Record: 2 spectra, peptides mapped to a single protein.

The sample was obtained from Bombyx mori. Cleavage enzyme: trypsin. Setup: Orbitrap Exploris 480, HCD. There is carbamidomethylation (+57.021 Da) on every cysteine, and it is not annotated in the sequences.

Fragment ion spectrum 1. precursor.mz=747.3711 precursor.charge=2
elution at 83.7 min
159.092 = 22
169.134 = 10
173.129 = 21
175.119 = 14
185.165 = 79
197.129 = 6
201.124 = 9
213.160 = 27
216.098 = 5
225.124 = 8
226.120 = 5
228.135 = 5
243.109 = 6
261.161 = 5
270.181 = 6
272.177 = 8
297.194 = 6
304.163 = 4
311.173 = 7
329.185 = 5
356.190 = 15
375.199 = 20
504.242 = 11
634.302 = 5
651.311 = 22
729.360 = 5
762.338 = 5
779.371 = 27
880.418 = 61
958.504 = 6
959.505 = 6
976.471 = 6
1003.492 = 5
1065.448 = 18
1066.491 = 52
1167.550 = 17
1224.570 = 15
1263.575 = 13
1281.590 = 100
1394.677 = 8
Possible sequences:
1) VLGGTWTQFEARE | confident
Fragment annotation:
159.092 = 22 imm W
169.134 = 10 unassigned
173.129 = 21 unassigned
175.119 = 14 unassigned
185.165 = 79 a2
197.129 = 6 unassigned
201.124 = 9 unassigned
213.160 = 27 b2
216.098 = 5 internal GGT
225.124 = 8 unassigned
226.120 = 5 unassigned
228.135 = 5 internal LGG
243.109 = 6 unassigned
261.161 = 5 unassigned
270.181 = 6 b3
272.177 = 8 unassigned
297.194 = 6 unassigned
304.163 = 4 y2
311.173 = 7 unassigned
329.185 = 5 internal LGGT
356.190 = 15 unassigned
375.199 = 20 y3
504.242 = 11 y4
634.302 = 5 unassigned
651.311 = 22 y5
729.360 = 5 unassigned
762.338 = 5 y6-NH3
779.371 = 27 y6
880.418 = 61 y7
958.504 = 6 unassigned
959.505 = 6 unassigned
976.471 = 6 unassigned
1003.492 = 5 unassigned
1065.448 = 18 unassigned
1066.491 = 52 y8
1167.550 = 17 y9
1224.570 = 15 y10
1263.575 = 13 y11-H2O
1281.590 = 100 y11
1394.677 = 8 y12

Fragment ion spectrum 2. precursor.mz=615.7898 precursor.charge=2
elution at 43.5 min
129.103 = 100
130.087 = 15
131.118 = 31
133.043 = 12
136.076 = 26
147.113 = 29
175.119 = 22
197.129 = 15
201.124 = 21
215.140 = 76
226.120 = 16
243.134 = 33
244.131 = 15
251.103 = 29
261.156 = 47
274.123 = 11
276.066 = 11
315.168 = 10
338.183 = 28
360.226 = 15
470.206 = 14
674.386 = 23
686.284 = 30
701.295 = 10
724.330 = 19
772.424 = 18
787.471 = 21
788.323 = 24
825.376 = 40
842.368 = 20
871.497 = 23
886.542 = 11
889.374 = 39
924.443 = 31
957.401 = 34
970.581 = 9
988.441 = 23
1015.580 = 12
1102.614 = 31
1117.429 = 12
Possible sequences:
1) EIVTSTM[+15.9949]DYR | confident
Fragment annotation:
129.103 = 100 unassigned
130.087 = 15 unassigned
131.118 = 31 unassigned
133.043 = 12 unassigned
136.076 = 26 imm Y
147.113 = 29 unassigned
175.119 = 22 y1
197.129 = 15 unassigned
201.124 = 21 unassigned
215.140 = 76 a2
226.120 = 16 unassigned
243.134 = 33 b2
244.131 = 15 unassigned
251.103 = 29 unassigned
261.156 = 47 unassigned
274.123 = 11 unassigned
276.066 = 11 unassigned
315.168 = 10 unassigned
338.183 = 28 y2
360.226 = 15 unassigned
470.206 = 14 unassigned
674.386 = 23 unassigned
686.284 = 30 unassigned
701.295 = 10 y5
724.330 = 19 y6-CH4SO
772.424 = 18 unassigned
787.471 = 21 unassigned
788.323 = 24 y6
825.376 = 40 y7-CH4SO
842.368 = 20 unassigned
871.497 = 23 unassigned
886.542 = 11 unassigned
889.374 = 39 y7
924.443 = 31 y8-CH4SO
957.401 = 34 unassigned
970.581 = 9 unassigned
988.441 = 23 y8
1015.580 = 12 unassigned
1102.614 = 31 unassigned
1117.429 = 12 unassigned
Further peaks fit a co-eluting peptide: KSEVITNVVNK, 2+, precursor 615.86. Ions: y1 147.113, y2 261.156, y3 360.226, y6 674.386, b7 772.424, y7 787.471, y8 886.542, y9 1015.580, y10 1102.614

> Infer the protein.
unspecific monooxygenase (CYP9G3, B1AAB3).

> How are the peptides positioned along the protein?
EIVTSTMDYR (249-258), VLGGTWTQFEARE (513-525).

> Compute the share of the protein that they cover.
Covered residues: 23/525 (4%).